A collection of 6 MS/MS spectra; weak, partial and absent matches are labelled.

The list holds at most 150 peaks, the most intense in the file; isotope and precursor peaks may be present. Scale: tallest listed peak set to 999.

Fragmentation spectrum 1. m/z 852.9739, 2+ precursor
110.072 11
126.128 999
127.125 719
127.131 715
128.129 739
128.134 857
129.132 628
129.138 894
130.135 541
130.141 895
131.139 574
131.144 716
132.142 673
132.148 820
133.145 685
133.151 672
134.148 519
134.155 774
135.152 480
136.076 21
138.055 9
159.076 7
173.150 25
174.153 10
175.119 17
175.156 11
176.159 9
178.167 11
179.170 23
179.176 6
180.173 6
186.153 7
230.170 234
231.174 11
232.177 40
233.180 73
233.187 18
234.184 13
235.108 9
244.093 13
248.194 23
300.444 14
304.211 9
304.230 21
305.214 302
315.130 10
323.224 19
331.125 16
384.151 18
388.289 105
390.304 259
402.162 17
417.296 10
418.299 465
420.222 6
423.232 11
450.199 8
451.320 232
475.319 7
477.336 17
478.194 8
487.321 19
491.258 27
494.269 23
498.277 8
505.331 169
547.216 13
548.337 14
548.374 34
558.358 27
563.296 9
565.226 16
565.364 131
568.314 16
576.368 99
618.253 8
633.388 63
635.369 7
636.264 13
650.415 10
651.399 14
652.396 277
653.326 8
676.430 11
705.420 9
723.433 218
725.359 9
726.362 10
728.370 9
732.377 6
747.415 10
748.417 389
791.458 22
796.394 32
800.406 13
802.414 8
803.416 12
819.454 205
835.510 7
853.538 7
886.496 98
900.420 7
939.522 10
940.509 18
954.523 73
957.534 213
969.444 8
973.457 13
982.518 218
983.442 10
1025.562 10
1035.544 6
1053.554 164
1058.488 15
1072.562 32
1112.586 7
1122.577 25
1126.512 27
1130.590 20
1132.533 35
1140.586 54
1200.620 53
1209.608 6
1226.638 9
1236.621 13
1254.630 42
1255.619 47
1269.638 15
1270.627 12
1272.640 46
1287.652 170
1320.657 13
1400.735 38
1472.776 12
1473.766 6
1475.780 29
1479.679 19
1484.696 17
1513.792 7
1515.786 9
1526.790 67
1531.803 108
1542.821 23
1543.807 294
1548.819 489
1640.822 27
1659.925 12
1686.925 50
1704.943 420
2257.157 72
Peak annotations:
y1+ +K(tmtpro)	451.320
y2+ +N	565.364
y3+ +S	652.396
y4+ +A	723.433
y5+ +Y	886.496
y6+ +A	957.534
y7+ +D	1072.562
y9+ +AG	1200.620
y10+ +S	1287.652
b1+ +(tmtpro)-I	418.299
b2+ +S	505.331
b3+ +A	576.368
b4+ +G	633.388
b5+ +D	748.417
b6+ +A	819.454
b7+ +Y	982.518
b8+ +A	1053.554
b9+ +S	1140.586
b10+ +N	1254.630
y2-NH3+	548.337
y3-NH3+	635.369
y4-H2O+	705.420
y6-H2O+	939.522
y6-NH3+	940.509
y10-H2O+	1269.638
b2-H2O+	487.321
b3-H2O+	558.358
b8-H2O+	1035.544
b9-H2O+	1122.577
b10-H2O+	1236.621
a1+	390.304
a2+	477.336
a3+	548.374
a6+	791.458
a7+	954.523
a8+	1025.562
a9+	1112.586
a10+	1226.638
p+	1704.943
int SA	159.076
int AY	235.108
int AGD	244.093
int AGDA	315.130
int SAGD	331.125
imm(Y)	136.076
whole tag	305.214
tag reporter	126.128
tag reporter	127.125
tag reporter	127.131
tag reporter	128.129
tag reporter	128.134
tag reporter	129.132
tag reporter	129.138
tag reporter	130.135
tag reporter	130.141
tag reporter	131.139
tag reporter	131.144
tag reporter	132.142
tag reporter	132.148
tag reporter	133.145
tag reporter	133.151
tag reporter	134.148
tag reporter	134.155
tag reporter	135.152
Plausible peptides:
1. (tmtpro)-ISAGDAYASNK(tmtpro) (prob. 0.99)
Modified residues: a TMTpro tag on the N-terminus and a TMTpro tag on K11 | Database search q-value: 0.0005 | Observed mass: 1703.933 Da

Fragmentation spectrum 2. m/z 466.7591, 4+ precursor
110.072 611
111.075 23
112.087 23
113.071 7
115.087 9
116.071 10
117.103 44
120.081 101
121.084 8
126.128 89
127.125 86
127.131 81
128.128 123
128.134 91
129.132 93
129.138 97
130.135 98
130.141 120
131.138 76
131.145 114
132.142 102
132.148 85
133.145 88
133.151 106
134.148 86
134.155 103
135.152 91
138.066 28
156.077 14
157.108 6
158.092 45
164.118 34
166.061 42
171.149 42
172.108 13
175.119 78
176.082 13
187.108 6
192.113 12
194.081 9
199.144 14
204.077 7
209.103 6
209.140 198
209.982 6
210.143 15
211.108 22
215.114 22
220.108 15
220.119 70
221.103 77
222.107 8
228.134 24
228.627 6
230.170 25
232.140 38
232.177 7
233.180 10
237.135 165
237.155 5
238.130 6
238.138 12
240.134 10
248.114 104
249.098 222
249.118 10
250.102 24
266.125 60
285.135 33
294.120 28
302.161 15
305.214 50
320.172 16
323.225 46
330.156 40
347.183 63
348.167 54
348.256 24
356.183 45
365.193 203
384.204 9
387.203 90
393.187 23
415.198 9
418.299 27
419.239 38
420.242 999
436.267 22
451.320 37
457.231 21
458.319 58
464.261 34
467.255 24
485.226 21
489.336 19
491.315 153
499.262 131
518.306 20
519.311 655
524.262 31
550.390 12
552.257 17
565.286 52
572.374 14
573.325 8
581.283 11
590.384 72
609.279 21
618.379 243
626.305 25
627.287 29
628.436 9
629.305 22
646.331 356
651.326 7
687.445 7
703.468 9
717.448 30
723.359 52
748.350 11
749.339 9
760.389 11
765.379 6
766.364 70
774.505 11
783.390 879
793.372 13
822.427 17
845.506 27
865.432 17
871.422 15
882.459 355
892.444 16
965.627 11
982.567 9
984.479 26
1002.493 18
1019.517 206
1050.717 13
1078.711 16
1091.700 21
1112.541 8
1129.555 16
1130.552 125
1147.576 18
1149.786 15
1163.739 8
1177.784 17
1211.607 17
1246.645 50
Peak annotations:
y1+ +R	175.119
y2+ +G	232.140
y5+ +D(-h2o)GL	499.262
y6+ +F	646.331
y7+ +H	783.390
y8+ +V	882.459
y9+ +H	1019.517
y10+ +Q	1147.576
y11+ +V	1246.645
b1+ +(tmtpro)-D	420.242
b2+ +V	519.311
b3+ +V	618.379
b4+ +V	717.448
b5+ +Q	845.506
b6+ +H	982.567
y1-H2O+	157.108
y1-NH3+	158.092
y2-NH3+	215.114
y6-NH3+	629.305
y7-H2O+	765.379
y7-NH3+	766.364
y8-NH3+	865.432
y9-NH3+	1002.493
y10-NH3+	1130.552
y10-H2O++	565.286
a2+	491.315
a3+	590.384
int VV-CO	171.149
int VV	199.144
int HV-CO	209.140
int VQ	228.134
int HV	237.135
int QH-CO	238.130
int QH	266.125
int HF	285.135
int VQH	365.193
int VHF	384.204
int FD(-h2o)GL	415.198
int VVQH	464.261
imm(H)	110.072
imm(R-NH3)	112.087
imm(F)	120.081
whole tag	305.214
tag reporter	126.128
tag reporter	127.125
tag reporter	127.131
tag reporter	128.128
tag reporter	128.134
tag reporter	129.132
tag reporter	129.138
tag reporter	130.135
tag reporter	130.141
tag reporter	131.138
tag reporter	131.145
tag reporter	132.142
tag reporter	132.148
tag reporter	133.145
tag reporter	133.151
tag reporter	134.148
tag reporter	134.155
tag reporter	135.152
imm(H) M+1	111.075
imm(F) M+1	121.084
int HV-CO M+1	210.143
int HV M+1	238.138
Plausible peptides:
1. (tmtpro)-DVVVQHVHFD(-h2o)GLGR (prob. 0.85)
2. something unlisted (prob. 0.15)
Modified residues: a TMTpro tag on the N-terminus and dehydration on D10 | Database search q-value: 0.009 | Observed mass: 1863.007 Da

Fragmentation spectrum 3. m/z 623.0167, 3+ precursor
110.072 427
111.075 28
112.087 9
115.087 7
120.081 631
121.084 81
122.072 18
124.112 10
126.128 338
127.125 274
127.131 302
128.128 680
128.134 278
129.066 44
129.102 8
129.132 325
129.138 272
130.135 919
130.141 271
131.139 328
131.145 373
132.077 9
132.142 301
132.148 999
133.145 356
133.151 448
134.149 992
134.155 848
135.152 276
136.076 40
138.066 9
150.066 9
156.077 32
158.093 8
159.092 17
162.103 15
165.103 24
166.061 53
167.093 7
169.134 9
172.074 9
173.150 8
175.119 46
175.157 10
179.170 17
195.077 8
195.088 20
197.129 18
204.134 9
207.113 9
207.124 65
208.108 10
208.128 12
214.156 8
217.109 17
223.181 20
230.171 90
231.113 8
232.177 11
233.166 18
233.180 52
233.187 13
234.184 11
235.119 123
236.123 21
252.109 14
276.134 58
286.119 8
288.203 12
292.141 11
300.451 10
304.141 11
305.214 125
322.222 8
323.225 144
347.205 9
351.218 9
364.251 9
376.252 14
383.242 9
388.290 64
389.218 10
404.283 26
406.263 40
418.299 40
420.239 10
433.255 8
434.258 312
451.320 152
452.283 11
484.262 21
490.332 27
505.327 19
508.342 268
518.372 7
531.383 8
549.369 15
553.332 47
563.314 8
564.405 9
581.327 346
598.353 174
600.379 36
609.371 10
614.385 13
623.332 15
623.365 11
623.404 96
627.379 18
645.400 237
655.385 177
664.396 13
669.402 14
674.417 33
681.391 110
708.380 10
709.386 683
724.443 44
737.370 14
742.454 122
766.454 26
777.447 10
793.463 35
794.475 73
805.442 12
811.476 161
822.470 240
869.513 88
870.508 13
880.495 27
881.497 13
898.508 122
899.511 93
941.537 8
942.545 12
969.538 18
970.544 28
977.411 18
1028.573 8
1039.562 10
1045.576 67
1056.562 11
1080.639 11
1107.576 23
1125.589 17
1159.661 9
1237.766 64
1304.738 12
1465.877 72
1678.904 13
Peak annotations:
y1+ +K(tmtpro)	451.320
y2+ +G	508.342
y3+ +H	645.400
y4+ +P	742.454
y5+ +S(-h2o)	811.476
y6+ +S	898.508
y7+ +F	1045.576
b1+ +(tmtpro)-E	434.258
b2+ +F	581.327
b3+ +Q	709.386
b4+ +L	822.470
b5+ +F	969.538
b6+ +S	1056.562
b7+ +S(-h2o)	1125.589
y2-H2O+	490.332
y4-H2O+	724.443
y5-H2O+	793.463
y6-H2O+	880.495
b2-H2O+	563.314
b4-NH3+	805.442
b7-H2O+	1107.576
a1+	406.263
a2+	553.332
a3+	681.391
a4+	794.475
a5+	941.537
a6+	1028.573
int HG-CO	167.093
int HG	195.088
int PH-CO	207.124
int PH	235.119
int FQ	276.134
int PHG	292.141
int S(-h2o)PH	304.141
int FQL	389.218
imm(H)	110.072
imm(F)	120.081
whole tag	305.214
tag reporter	126.128
tag reporter	127.125
tag reporter	127.131
tag reporter	128.128
tag reporter	128.134
tag reporter	129.132
tag reporter	129.138
tag reporter	130.135
tag reporter	130.141
tag reporter	131.139
tag reporter	131.145
tag reporter	132.142
tag reporter	132.148
tag reporter	133.145
tag reporter	133.151
tag reporter	134.149
tag reporter	134.155
tag reporter	135.152
imm(H) M+1	111.075
imm(F) M+1	121.084
int PH-CO M+1	208.128
int PH M+1	236.123
y6-H2O+ M+1	881.497
y6+ M+1	899.511
Plausible peptides:
1. (tmtpro)-EFQLFSS(-h2o)PHGK(tmtpro) (prob. 0.90)
Modified residues: a TMTpro tag on the N-terminus, dehydration on S7 and a TMTpro tag on K11 | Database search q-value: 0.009 | Observed mass: 1866.028 Da

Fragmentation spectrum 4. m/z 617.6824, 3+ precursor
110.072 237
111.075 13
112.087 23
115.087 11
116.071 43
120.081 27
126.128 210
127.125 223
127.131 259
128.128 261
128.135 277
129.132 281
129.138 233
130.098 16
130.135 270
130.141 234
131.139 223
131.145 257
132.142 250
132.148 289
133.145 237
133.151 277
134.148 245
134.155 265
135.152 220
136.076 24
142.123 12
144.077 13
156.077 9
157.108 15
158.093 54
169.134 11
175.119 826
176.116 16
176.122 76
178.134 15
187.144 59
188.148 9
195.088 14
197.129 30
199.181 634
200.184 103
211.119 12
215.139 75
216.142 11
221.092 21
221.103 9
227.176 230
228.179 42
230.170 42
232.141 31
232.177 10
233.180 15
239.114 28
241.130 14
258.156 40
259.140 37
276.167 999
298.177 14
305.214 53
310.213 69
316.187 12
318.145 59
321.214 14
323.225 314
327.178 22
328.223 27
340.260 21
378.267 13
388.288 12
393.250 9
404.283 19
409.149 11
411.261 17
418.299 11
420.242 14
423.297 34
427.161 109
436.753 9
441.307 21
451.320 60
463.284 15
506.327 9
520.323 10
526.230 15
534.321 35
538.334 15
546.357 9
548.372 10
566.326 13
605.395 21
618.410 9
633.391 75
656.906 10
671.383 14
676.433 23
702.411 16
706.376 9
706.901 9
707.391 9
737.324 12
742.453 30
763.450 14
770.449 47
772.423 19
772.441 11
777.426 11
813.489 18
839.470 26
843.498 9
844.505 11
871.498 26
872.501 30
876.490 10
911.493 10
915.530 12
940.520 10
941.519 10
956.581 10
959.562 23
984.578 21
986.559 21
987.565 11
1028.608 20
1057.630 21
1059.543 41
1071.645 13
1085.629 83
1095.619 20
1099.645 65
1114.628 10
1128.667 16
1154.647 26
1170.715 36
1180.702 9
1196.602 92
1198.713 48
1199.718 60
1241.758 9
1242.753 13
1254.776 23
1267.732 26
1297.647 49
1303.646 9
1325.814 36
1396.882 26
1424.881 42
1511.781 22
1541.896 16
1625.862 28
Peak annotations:
y1+ +R	175.119
y2+ +T	276.167
y3+ +C(triox)	427.161
y4+ +V	526.230
b1+ +(tmtpro)-L	418.299
b9+	1254.776
b10+ +A	1325.814
b11+ +V	1424.881
y1-H2O+	157.108
y1-NH3+	158.093
y2-H2O+	258.156
y2-NH3+	259.140
y3-H2O+	409.149
y7-H2O+	737.324
a11+	1396.882
int LT-CO	187.144
int HG	195.088
int LT-H2O	197.129
int IL-CO	199.181
int TH-CO	211.119
int LT	215.139
int TH-H2O	221.103
int IL	227.176
int TH	239.114
int TLT-H2O	298.177
int ILT-H2O	310.213
int TLT	316.187
int ILT	328.223
int ILTL	441.307
imm(H)	110.072
imm(R-NH3)	112.087
whole tag	305.214
tag reporter	126.128
tag reporter	127.125
tag reporter	127.131
tag reporter	128.128
tag reporter	128.135
tag reporter	129.132
tag reporter	129.138
tag reporter	130.135
tag reporter	130.141
tag reporter	131.139
tag reporter	131.145
tag reporter	132.142
tag reporter	132.148
tag reporter	133.145
tag reporter	133.151
tag reporter	134.148
tag reporter	134.155
tag reporter	135.152
imm(H) M+1	111.075
y1+ M+1	176.122
int LT-CO M+1	188.148
int IL-CO M+1	200.184
int LT M+1	216.142
int IL M+1	228.179
Plausible peptides:
1. (tmtpro)-LILTLTHGTAVC(triox)TR (prob. 0.30)
2. something unlisted (prob. 0.70)
Observed mass: 1850.025 Da

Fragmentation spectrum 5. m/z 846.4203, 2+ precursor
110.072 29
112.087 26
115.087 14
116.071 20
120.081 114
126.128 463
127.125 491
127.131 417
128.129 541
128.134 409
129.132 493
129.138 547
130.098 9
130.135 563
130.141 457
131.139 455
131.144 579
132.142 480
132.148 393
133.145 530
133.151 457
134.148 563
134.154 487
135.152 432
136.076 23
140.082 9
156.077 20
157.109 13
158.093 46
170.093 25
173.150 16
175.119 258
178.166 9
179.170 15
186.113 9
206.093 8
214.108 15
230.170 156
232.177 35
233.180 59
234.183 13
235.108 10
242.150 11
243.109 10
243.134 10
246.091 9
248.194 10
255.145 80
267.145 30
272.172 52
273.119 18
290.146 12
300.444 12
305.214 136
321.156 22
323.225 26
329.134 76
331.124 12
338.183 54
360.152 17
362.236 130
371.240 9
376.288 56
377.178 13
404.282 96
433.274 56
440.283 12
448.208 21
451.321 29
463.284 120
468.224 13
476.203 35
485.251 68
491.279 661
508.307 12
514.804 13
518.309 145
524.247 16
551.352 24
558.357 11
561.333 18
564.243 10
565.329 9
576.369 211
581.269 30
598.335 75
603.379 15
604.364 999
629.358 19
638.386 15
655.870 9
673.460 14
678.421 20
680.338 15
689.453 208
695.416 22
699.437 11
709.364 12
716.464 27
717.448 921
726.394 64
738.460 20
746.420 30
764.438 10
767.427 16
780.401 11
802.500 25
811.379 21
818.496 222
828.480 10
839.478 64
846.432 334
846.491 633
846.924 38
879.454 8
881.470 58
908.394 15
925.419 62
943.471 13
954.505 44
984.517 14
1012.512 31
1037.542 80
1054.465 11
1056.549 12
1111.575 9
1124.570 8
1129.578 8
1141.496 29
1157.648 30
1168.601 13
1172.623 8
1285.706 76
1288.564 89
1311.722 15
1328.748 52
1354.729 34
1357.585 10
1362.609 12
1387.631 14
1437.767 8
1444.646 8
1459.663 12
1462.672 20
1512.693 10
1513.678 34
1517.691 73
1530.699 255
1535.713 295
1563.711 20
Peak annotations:
y1+ +R	175.119
y2+ +D	290.146
y3+ +S	377.178
y4+ +F	524.247
y5+ +G	581.269
y6+ +V	680.338
y7+ +M	811.379
y8+ +N	925.419
y9+ +Q(deam)	1054.465
y10+ +S	1141.496
y11+ +F	1288.564
b1+ +(tmtpro)-V	404.282
b2+ +F	551.352
b3+ +S	638.386
b4+ +Q(deam)	767.427
b5+ +N	881.470
b6+ +M	1012.512
b7+ +V	1111.575
b8+ +G	1168.601
y1-H2O+	157.109
y1-NH3+	158.093
y2-NH3+	273.119
y3-NH3+	360.152
y5-NH3+	564.243
y8-NH3+	908.394
a1+	376.288
a6+	984.517
imm(R-NH3)	112.087
imm(F)	120.081
whole tag	305.214
tag reporter	126.128
tag reporter	127.125
tag reporter	127.131
tag reporter	128.129
tag reporter	128.134
tag reporter	129.132
tag reporter	129.138
tag reporter	130.135
tag reporter	130.141
tag reporter	131.139
tag reporter	131.144
tag reporter	132.142
tag reporter	132.148
tag reporter	133.145
tag reporter	133.151
tag reporter	134.148
tag reporter	134.154
tag reporter	135.152
Plausible peptides:
1. (tmtpro)-VFSQ(deam)NMVGFSDR (prob. 0.90)
Modified residues: a TMTpro tag on the N-terminus and deamidation on Q4 | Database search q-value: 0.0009 | Observed mass: 1690.826 Da

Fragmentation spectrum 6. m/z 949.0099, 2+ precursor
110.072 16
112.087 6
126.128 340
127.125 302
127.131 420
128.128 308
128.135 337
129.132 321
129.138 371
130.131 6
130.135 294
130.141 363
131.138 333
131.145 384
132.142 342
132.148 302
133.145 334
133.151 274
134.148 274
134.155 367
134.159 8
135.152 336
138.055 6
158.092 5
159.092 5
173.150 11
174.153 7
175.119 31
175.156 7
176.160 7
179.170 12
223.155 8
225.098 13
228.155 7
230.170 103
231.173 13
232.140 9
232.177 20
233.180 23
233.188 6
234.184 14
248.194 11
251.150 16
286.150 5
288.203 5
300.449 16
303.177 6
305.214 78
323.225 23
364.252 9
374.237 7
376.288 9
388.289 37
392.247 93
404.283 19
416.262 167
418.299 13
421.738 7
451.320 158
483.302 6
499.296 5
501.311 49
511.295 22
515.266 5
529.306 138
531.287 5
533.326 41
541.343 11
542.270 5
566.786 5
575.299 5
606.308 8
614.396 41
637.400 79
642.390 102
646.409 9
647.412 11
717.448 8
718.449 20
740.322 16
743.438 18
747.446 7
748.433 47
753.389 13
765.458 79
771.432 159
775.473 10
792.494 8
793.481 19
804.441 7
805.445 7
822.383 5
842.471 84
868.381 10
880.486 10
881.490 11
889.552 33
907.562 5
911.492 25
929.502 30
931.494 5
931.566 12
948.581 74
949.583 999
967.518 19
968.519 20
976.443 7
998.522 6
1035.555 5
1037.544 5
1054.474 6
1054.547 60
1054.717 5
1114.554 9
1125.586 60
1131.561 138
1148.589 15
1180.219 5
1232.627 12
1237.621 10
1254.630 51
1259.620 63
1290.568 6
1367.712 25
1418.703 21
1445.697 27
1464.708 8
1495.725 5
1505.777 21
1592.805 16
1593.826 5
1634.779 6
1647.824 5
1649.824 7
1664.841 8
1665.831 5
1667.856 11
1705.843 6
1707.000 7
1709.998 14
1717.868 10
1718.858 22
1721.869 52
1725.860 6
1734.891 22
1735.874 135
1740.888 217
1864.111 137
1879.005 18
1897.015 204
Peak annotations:
y1+ +K(tmtpro)	451.320
y2+ +W	637.400
y3+ +Q	765.458
y4+ +D	880.486
y5+ +S	967.518
y6+ +S	1054.547
y7+ +A	1125.586
y8+ +E	1254.630
y9+ +L	1367.712
b1+ +(tmtpro)-S	392.247
b2+ +H	529.306
b3+ +L	642.390
b4+ +E	771.432
b5+ +A	842.471
b5++	421.738
b6+ +S	929.502
b8+ +SD	1131.561
b9+ +Q	1259.620
b10+ +W	1445.697
y3-H2O+	747.446
y3-NH3+	748.433
b2-H2O+	511.295
b6-H2O+	911.492
b7-H2O+	998.522
a1+	364.252
a2+	501.311
a3+	614.396
a4+	743.438
int HL-CO	223.155
int HL	251.150
imm(H)	110.072
imm(W)	159.092
whole tag	305.214
tag reporter	126.128
tag reporter	127.125
tag reporter	127.131
tag reporter	128.128
tag reporter	128.135
tag reporter	129.132
tag reporter	129.138
tag reporter	130.131
tag reporter	130.135
tag reporter	130.141
tag reporter	131.138
tag reporter	131.145
tag reporter	132.142
tag reporter	132.148
tag reporter	133.145
tag reporter	133.151
tag reporter	134.148
tag reporter	134.155
tag reporter	134.159
tag reporter	135.152
y4+ M+1	881.490
y5+ M+1	968.519
Plausible peptides:
1. (tmtpro)-SHLEASSDQWK(tmtpro) at M+1 (prob. 0.99)
Modified residues: a TMTpro tag on the N-terminus and a TMTpro tag on K11 | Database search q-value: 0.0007 | Observed mass: 1896.005 Da (M+1 peak)

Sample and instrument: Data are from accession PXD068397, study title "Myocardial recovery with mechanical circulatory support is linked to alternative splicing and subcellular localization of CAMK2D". Organism of origin: Homo sapiens. Digestion enzyme: trypsin. The instrument in this experiment was Q Exactive HF-X. Charge deconvolution was applied to those fragments whose charge was readable.